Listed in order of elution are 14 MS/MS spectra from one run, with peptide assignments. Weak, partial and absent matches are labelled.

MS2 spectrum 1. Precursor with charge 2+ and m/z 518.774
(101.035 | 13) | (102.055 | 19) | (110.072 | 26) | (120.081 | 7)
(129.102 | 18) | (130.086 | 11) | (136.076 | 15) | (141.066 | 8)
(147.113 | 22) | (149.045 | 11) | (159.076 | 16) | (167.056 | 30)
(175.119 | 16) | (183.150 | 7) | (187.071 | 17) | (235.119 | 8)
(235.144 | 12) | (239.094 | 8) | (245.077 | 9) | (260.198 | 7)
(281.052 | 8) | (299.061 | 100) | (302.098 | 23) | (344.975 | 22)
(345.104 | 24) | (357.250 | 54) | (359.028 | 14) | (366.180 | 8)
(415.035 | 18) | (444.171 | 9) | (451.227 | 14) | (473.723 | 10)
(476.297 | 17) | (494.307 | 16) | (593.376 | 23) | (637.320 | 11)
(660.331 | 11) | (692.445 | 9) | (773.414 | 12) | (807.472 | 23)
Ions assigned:
| m/z | ion |
|---|---|
| 147.113 | y1+ |
| 260.198 | y2+ |
| 357.250 | y3+ |
| 494.307 | y4+ |
| 593.376 | y5+ |
| 692.445 | y6+ |
| 807.472 | y7+ |
| 101.035 | b1+ |
| 345.104 | b3+ |
| 444.171 | b4+ |
| 129.102 | y1-H2O+ |
| 130.086 | y1-NH3+ |
| 476.297 | y4-H2O+ |
| 451.227 | int DVVH |
| 102.055 | imm(E) |
| 110.072 | imm(H) |
Candidate: [+43.0058]-GEDVVHPLK
Chance of being right: 0.90

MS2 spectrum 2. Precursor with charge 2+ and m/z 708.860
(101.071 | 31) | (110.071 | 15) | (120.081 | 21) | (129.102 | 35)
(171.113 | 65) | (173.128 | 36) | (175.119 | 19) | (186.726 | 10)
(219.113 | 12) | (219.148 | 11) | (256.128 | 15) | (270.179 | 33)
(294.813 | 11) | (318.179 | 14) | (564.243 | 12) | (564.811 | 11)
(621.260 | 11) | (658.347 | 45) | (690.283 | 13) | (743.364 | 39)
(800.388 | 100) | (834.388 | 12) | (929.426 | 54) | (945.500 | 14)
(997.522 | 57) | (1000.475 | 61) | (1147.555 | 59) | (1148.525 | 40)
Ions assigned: no assignments
Candidate: unknown

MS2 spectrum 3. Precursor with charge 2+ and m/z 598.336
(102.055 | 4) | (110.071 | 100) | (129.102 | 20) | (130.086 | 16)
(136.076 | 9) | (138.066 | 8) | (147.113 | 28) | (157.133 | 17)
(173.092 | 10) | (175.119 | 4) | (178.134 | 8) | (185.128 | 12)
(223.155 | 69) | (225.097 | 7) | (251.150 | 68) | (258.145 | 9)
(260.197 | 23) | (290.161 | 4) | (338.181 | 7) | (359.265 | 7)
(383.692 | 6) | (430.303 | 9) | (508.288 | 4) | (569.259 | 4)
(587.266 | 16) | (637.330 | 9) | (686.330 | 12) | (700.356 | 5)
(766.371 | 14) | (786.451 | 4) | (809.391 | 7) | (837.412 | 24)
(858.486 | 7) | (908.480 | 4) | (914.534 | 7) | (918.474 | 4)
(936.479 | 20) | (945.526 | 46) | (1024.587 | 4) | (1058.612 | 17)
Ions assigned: no assignments
Candidate: no peptide assigned

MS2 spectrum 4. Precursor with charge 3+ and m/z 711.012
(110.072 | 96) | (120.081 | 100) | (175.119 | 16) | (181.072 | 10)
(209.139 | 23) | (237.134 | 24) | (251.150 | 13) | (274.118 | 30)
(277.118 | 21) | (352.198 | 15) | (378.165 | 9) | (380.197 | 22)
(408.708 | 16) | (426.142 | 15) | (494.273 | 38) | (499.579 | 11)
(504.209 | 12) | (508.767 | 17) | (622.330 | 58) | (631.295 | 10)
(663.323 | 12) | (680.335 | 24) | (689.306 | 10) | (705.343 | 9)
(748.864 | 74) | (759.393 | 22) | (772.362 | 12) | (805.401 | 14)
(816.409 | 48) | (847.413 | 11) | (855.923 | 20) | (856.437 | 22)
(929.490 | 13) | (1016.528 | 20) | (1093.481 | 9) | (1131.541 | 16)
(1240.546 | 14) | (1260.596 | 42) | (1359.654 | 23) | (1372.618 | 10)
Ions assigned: no assignments
Candidate: unassigned

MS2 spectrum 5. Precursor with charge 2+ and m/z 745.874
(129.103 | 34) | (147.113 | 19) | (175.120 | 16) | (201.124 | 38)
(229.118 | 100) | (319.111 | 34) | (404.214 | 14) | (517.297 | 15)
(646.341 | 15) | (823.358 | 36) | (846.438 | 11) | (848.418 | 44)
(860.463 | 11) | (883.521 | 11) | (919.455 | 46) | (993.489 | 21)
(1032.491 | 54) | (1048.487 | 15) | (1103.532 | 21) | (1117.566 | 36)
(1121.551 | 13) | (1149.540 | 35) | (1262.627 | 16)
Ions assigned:
| m/z | ion |
|---|---|
| 147.113 | y1+ |
| 404.214 | y4+ |
| 646.341 | y6+ |
| 848.418 | y8+ |
| 919.455 | y9+ |
| 1048.487 | y10+ |
| 1149.540 | y11+ |
| 1262.627 | y12+ |
| 229.118 | b2+ |
| 129.103 | y1-H2O+ |
| 201.124 | a2+ |
Candidate: VEITEAAME[+14.0157]VGAEK
Chance of being right: 0.35
Lower-ranked matches: VEITEAAMEVGAE[+14.0157]K [0.30]; other [0.35]
The site of the modification is ambiguous.

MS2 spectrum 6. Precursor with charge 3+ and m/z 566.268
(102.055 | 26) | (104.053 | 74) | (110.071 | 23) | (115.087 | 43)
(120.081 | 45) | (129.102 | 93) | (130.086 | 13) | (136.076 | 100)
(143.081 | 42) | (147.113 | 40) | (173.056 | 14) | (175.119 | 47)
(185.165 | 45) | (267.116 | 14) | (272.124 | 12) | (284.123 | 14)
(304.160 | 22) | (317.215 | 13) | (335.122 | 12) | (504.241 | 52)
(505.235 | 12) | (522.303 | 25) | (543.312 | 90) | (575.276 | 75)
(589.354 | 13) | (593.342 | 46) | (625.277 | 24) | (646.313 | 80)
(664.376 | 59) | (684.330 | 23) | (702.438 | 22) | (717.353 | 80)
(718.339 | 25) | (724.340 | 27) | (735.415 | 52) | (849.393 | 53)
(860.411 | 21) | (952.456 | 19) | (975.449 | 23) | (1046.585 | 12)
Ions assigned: no assignments
Candidate: no peptide assigned

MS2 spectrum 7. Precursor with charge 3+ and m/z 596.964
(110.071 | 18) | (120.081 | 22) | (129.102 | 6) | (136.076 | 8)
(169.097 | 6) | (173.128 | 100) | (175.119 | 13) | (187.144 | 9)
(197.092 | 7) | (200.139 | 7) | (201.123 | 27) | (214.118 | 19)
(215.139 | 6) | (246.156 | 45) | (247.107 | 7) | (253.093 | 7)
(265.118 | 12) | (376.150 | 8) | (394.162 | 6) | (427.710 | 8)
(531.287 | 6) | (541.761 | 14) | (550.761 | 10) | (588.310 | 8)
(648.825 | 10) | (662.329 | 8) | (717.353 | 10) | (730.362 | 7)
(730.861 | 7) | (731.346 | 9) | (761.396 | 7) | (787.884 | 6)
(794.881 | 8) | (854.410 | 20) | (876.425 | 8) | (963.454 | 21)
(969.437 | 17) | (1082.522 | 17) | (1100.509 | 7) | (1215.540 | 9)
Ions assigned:
| m/z | ion |
|---|---|
| 175.119 | y1+ |
| 531.287 | y4+ |
| 662.329 | y5+ |
| 761.396 | y6+ |
| 876.425 | y7+ |
| 963.454 | y8+ |
| 1100.509 | y9+ |
| 550.761 | y9++ |
| 1215.540 | y10+ |
| 731.346 | y12++ |
| 787.884 | y13++ |
| 214.118 | b2+ |
| 197.092 | b2-NH3+ |
| 110.071 | imm(H) |
| 120.081 | imm(F) |
Candidate: VNLFVDHSDVMNLER with an M+1 precursor
Chance of being right: 0.99

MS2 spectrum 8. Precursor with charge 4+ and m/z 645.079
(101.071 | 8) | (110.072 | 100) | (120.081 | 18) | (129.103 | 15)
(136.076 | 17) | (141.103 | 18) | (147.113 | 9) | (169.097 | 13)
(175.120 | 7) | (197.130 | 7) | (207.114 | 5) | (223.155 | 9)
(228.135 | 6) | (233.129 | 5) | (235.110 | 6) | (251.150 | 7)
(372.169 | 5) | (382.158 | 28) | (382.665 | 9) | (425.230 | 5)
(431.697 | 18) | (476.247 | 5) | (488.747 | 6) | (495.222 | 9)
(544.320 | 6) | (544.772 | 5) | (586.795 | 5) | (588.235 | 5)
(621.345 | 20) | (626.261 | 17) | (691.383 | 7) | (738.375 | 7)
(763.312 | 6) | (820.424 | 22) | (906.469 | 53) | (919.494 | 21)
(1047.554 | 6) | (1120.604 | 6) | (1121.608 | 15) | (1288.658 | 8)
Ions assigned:
| m/z | ion |
|---|---|
| 175.120 | y1+ |
| 476.247 | y4+ |
| 738.375 | y6+ |
| 906.469 | y8+ |
| 251.150 | b2+ |
| 495.222 | b4+ |
| 626.261 | b5+ |
| 763.312 | b6+ |
| 382.158 | b6++ |
| 431.697 | b7++ |
| 544.772 | b9++ |
| 586.795 | y10-H2O++ |
| 223.155 | a2+ |
| 141.103 | int PA-CO |
| 169.097 | int PA |
| 110.072 | imm(H) |
| 120.081 | imm(F) |
| 136.076 | imm(Y) |
Candidate: HIEDMHVLITTPFHPAYVSAE[+14.0157]R
Chance of being right: 0.40
Lower-ranked matches: other [0.60]

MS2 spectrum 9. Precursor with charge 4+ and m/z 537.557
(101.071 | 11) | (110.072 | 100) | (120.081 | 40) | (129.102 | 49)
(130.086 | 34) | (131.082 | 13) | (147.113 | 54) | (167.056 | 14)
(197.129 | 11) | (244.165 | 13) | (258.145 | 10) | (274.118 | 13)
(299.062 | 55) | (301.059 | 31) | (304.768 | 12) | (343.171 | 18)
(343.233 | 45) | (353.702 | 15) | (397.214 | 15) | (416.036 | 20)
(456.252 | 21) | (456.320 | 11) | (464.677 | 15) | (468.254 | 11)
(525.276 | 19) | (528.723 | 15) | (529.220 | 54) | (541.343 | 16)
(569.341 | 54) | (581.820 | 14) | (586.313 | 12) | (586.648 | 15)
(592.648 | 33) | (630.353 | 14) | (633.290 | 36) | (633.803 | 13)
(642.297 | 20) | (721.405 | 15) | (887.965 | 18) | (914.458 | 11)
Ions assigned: no assignments
Candidate: unidentified

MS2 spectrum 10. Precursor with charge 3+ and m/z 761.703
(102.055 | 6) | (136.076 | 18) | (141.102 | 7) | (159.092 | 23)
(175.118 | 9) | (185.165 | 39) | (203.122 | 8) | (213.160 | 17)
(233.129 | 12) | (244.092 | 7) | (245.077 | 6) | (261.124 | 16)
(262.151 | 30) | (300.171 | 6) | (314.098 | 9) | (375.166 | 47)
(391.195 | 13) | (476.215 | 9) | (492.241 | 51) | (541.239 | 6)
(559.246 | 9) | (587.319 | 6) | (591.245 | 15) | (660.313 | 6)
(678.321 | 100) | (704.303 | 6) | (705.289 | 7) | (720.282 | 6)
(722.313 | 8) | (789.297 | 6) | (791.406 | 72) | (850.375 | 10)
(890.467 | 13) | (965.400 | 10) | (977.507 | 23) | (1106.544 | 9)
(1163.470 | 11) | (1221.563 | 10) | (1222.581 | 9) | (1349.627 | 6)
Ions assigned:
| m/z | ion |
|---|---|
| 175.118 | y1+ |
| 262.151 | y2+ |
| 391.195 | y3+ |
| 492.241 | y4+ |
| 678.321 | y5+ |
| 791.406 | y6+ |
| 890.467 | y7+ |
| 977.507 | y8+ |
| 1106.544 | y9+ |
| 1221.563 | y10+ |
| 213.160 | b2+ |
| 587.319 | b5+ |
| 660.313 | y5-H2O+ |
| 185.165 | a2+ |
| 233.129 | int PY-CO |
| 245.077 | int DE |
| 261.124 | int PY |
| 300.171 | int LW |
| 375.166 | int PYN |
| 102.055 | imm(E) |
| 136.076 | imm(Y) |
| 159.092 | imm(W) |
Candidate: LVPYNPEVM[+15.9949]DESVLWTESR with an M+3 precursor
Chance of being right: 0.95

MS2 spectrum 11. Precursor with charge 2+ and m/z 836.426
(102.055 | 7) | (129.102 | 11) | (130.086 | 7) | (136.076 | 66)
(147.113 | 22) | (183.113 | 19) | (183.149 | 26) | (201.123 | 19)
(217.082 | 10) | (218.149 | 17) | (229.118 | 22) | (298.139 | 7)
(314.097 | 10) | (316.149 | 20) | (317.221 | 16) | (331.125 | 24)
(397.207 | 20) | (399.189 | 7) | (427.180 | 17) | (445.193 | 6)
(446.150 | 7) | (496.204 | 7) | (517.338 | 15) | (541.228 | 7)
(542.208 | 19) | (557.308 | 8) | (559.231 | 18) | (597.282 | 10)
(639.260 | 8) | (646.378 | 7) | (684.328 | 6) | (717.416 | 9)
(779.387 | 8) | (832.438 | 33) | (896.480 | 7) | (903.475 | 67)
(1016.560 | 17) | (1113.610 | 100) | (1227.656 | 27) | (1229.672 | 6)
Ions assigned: no assignments
Candidate: not identified

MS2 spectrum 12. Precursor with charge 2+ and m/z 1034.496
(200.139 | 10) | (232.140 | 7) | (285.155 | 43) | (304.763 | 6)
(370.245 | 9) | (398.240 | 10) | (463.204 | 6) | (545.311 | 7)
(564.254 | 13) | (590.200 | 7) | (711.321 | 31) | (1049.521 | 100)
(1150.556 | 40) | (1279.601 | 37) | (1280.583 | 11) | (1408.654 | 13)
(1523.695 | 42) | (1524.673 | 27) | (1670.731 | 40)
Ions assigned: no assignments
Candidate: no reliable match

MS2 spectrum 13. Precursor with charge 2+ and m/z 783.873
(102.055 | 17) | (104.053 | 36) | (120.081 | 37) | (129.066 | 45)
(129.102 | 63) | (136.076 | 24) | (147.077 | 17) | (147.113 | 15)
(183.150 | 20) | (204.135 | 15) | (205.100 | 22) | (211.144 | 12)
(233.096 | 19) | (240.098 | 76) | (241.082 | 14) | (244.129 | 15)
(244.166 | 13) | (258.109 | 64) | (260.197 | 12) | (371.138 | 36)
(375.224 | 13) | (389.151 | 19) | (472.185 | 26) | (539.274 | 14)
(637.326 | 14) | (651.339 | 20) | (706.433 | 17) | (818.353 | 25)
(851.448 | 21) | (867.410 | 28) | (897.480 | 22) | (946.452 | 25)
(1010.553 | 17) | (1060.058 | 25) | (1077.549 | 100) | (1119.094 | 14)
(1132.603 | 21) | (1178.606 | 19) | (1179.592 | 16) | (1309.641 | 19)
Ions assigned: no assignments
Candidate: unidentified

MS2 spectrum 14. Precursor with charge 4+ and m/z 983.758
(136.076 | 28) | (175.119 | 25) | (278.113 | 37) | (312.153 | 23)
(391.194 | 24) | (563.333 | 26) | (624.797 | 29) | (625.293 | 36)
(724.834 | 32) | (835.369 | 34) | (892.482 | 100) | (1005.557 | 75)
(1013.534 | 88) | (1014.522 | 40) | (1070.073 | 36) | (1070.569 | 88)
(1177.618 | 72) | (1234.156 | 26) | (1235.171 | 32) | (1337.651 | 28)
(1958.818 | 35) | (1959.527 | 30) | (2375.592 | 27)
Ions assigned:
| m/z | ion |
|---|---|
| 175.119 | y1+ |
| 563.333 | y4+ |
| 1013.534 | y17++ |
| 1070.073 | y18++ |
| 1177.618 | y20++ |
| 1234.156 | y21++ |
| 1337.651 | b12+ |
| 624.797 | b11-H2O++ |
| 625.293 | b11-NH3++ |
| 724.834 | b13-NH3++ |
| 1070.569 | y18++ isotope |
Candidate: ELLLHQESDNSAQLSQID[+14.0157]TEQLLAHLVEAEM[+15.9949]IKR
Chance of being right: 0.15
Lower-ranked matches: ELLLHQESDNSAQLSQIDTEQLLAHLVEAE[+14.0157]M[+15.9949]IKR [0.10]; ELLLHQESDNSAQLSQIDTE[+14.0157]QLLAHLVEAEM[+15.9949]IKR [0.05]; ELLLHQESDNSAQLSQIDTEQLLAHLVE[+14.0157]AEM[+15.9949]IKR [0.05]; other [0.65]
The site of the modification is ambiguous.

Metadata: Protein digestion was performed with trypsin. The peptides were measured on Q Exactive.